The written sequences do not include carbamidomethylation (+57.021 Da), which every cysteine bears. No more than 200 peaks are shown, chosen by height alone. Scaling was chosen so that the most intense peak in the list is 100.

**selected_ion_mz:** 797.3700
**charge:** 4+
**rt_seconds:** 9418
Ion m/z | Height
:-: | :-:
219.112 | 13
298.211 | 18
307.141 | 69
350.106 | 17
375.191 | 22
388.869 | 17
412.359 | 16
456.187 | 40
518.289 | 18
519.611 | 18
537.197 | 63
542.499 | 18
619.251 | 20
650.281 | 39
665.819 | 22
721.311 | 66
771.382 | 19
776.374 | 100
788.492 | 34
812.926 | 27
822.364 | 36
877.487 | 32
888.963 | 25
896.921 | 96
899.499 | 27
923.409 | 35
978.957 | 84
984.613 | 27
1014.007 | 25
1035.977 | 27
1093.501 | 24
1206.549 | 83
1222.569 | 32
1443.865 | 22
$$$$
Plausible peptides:
1) FCKPGSVPGWDYPDMVKEAVTTALDDCK 90%
Modified residues: only the fixed ones | Formula: C140H212N34O45S3 | Theoretical neutral mass: 3185.4508 Da | Cleavages seen: 11 of 27 | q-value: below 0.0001 | Precursor neutral mass: 3185.451 Da | Order taken from the database: F1-V7, P8-W10, D11-Y12, P13-K17, A19-V20, C27-K28
Marked peaks: 307.141 is y2 | 456.187 is int PGWD | 537.197 is y4 | 619.251 is int PGWDY | 650.281 is y5 | 721.311 is y6 | 776.374 is b7 | 822.364 is y7 | 896.921 is y16^2+ | 923.409 is y8 | 1035.977 is y18^2+ | 1093.501 is y10 | 1222.569 is y11

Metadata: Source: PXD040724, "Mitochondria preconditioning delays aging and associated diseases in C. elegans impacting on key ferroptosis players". Material from Caenorhabditis elegans was analysed. Sample details: material: whole worms; extract: tryptic digest of worm lysate. The peptides result from digestion with trypsin. The spectra were recorded on Q Exactive.